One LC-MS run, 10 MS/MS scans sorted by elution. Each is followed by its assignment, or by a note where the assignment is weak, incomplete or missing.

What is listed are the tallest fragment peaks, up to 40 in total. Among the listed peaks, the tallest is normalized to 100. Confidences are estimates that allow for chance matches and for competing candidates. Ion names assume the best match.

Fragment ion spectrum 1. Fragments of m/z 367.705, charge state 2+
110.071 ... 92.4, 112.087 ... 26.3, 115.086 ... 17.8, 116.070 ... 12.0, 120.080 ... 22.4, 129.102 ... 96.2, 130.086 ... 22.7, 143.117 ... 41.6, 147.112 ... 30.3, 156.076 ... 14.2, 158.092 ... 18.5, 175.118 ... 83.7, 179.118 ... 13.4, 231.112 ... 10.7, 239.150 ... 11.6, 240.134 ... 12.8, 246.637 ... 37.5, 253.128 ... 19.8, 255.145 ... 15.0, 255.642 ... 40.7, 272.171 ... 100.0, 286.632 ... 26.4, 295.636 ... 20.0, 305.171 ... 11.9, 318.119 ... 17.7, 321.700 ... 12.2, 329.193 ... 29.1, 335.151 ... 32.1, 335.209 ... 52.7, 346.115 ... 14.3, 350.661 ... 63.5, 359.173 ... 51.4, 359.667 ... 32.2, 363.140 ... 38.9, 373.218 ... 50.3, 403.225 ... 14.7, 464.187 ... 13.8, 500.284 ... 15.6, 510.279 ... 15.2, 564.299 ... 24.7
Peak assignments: no ion series assigned
Peptide call: no confident match

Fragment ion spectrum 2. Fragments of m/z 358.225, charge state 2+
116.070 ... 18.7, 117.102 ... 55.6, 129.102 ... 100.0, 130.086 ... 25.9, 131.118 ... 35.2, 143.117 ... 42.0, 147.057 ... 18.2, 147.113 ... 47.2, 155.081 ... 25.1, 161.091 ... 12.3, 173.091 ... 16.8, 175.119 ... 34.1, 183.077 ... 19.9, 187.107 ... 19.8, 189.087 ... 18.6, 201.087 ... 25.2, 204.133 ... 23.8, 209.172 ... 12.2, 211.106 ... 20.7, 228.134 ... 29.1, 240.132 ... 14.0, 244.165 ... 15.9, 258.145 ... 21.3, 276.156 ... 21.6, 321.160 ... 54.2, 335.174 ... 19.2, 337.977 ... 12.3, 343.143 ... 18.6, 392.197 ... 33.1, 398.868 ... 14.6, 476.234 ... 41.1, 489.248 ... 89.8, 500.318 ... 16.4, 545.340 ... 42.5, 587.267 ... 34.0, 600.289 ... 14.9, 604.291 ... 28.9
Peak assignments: no ion series assigned
Peptide call: no confident match

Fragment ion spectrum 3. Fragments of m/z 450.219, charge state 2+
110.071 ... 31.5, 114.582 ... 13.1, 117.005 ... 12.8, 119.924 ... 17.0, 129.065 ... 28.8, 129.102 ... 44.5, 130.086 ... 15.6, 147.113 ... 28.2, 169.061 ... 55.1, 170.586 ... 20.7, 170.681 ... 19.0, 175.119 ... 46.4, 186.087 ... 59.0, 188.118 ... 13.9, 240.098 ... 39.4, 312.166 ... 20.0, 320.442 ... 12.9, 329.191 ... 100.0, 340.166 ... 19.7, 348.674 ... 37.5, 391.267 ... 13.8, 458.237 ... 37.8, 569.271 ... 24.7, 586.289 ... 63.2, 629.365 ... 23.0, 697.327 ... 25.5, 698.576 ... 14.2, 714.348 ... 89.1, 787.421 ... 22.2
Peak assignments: 169.061 [b2-NH3], 175.119 [y1], 186.087 [b2], 312.166 [y3-NH3], 329.191 [y3], 348.674 [y6-H2O^2+], 458.237 [y4], 569.271 [y5-NH3], 586.289 [y5], 697.327 [y6-NH3], 714.348 [y6]
Peptide call: GQQQEPGR, 90%
Intensity explained: 59%
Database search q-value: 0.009
Source protein: Bromodomain adjacent to zinc finger domain protein 1A (BAZ1A, Q9NRL2)

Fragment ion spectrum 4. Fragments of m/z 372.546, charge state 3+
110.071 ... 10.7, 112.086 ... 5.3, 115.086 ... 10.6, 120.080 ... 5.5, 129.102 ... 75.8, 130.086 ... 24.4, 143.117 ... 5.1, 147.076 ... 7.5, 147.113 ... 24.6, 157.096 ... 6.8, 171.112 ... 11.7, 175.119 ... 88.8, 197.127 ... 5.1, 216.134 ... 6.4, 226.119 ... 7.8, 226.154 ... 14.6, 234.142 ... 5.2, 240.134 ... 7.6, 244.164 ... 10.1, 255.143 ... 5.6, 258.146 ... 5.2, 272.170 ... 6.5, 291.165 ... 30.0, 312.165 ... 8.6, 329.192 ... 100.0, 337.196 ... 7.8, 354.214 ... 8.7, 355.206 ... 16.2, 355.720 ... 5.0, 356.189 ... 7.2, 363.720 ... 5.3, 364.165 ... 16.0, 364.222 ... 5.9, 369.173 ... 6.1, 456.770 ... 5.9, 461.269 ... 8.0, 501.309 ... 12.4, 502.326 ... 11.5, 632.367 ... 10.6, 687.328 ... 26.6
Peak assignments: no ion series assigned
Peptide call: no confident match

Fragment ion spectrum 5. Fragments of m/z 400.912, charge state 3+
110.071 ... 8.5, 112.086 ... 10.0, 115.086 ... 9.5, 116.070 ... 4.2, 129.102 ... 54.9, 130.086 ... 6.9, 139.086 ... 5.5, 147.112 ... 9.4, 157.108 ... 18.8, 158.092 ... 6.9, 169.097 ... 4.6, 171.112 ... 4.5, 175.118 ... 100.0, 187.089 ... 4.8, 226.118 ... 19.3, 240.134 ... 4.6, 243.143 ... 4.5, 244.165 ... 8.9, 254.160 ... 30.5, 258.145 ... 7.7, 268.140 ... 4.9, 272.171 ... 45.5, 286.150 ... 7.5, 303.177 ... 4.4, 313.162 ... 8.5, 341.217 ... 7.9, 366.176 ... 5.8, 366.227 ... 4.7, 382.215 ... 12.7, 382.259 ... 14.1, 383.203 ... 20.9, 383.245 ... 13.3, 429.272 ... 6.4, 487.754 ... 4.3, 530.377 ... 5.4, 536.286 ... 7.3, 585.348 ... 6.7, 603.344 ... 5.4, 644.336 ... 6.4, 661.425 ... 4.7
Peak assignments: 112.086 [R-NH3 immonium], 129.102 [y1-H2O], 130.086 [y1-NH3], 147.112 [y1], 429.272 [y7^2+], 530.377 [y4], 661.425 [y5]
Peptide call: SQKPVMVKRK, 70% or anything else, 30%

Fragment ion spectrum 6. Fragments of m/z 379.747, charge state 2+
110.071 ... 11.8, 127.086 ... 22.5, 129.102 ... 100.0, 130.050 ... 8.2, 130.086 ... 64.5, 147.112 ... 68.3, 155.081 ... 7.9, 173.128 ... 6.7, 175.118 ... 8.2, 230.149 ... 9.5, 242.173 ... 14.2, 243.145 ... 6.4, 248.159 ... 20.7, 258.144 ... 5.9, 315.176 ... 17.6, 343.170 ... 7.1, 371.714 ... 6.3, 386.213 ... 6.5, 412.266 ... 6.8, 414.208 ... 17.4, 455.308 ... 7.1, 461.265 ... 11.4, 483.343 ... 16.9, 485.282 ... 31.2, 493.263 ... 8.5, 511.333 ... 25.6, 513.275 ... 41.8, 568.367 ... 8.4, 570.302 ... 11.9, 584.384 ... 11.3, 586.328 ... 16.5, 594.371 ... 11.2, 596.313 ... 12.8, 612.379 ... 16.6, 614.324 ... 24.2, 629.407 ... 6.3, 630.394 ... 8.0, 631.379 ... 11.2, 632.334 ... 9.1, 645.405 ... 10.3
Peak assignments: no ion series assigned
Peptide call: unidentified

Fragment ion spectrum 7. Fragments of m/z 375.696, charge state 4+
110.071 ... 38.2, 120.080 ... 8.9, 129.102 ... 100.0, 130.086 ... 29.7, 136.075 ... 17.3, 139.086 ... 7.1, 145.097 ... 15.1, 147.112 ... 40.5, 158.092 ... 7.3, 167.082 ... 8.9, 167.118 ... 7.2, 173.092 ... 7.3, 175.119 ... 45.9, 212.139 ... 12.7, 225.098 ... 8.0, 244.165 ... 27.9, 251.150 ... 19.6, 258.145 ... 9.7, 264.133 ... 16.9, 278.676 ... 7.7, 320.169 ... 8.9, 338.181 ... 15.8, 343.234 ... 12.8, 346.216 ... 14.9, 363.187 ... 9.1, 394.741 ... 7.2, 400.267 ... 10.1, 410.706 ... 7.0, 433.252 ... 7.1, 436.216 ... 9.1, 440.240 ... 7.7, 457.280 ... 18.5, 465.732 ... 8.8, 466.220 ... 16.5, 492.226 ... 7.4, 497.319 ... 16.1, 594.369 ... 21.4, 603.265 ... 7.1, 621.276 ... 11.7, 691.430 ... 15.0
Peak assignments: no ion series assigned
Peptide call: unknown

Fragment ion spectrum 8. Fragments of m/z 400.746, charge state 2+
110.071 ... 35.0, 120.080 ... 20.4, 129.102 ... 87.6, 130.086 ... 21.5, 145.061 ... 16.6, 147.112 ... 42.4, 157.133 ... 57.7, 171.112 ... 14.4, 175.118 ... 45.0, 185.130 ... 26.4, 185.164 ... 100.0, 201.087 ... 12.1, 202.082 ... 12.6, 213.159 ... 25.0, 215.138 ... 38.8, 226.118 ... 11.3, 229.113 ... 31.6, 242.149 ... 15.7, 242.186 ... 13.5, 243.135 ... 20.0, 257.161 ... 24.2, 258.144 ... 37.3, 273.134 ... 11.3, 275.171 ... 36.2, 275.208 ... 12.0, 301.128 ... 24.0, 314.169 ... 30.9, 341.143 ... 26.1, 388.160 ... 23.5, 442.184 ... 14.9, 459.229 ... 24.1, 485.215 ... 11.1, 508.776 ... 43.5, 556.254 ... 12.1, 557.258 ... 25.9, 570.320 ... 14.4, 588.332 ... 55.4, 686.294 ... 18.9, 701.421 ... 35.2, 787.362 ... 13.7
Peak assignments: 129.102 [y1-H2O], 130.086 [y1-NH3], 147.112 [y1], 185.164 [a2], 213.159 [b2], 257.161 [y2-H2O], 258.144 [y2-NH3], 275.171 [y2], 314.169 [internal LEA], 570.320 [y5-H2O], 588.332 [y5], 701.421 [y6]
Peptide call: VLEAIQK, 70% or anything else, 30%

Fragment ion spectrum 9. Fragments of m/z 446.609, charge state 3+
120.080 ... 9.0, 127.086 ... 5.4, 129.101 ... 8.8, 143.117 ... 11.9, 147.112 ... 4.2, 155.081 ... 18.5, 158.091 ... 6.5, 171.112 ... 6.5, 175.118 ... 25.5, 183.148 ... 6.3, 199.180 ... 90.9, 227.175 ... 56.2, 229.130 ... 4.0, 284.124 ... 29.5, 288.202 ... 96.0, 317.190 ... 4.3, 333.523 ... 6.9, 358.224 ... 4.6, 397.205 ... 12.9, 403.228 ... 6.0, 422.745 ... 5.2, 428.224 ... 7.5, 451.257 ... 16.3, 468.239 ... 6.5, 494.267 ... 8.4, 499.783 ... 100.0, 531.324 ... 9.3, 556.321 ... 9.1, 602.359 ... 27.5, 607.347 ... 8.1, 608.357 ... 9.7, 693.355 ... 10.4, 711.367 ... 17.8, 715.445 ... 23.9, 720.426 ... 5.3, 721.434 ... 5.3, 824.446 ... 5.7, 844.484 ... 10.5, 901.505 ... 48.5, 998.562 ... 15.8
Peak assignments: 129.101 [y1-H2O], 147.112 [y1], 199.180 [a2], 227.175 [b2], 403.228 [y4], 451.257 [y8^2+], 499.783 [y9^2+], 531.324 [y5], 556.321 [y10^2+], 901.505 [y8], 998.562 [y9]
Peptide call: LILPNKQKNAAK, 60% or anything else, 40%

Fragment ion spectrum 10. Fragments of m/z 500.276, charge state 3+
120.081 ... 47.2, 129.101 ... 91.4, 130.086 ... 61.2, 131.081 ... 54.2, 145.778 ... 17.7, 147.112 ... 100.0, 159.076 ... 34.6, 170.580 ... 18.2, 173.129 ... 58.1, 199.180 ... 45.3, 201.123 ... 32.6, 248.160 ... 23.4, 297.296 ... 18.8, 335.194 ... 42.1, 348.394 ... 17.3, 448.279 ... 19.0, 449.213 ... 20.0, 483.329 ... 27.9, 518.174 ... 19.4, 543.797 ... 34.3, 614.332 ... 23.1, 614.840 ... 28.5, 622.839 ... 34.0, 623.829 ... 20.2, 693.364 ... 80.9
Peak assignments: no ion series assigned
Peptide call: none found

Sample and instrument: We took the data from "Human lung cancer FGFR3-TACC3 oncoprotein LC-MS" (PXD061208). The sample is from Homo sapiens. The sample: strain: A549; material: cell lysate immunoprecipitate; genotype: FGFR3 overexpression; extract: anti-FLAG immunoprecipitation. The protease used was trypsin. Spectra were recorded on Orbitrap Exploris 480 using HCD fragmentation.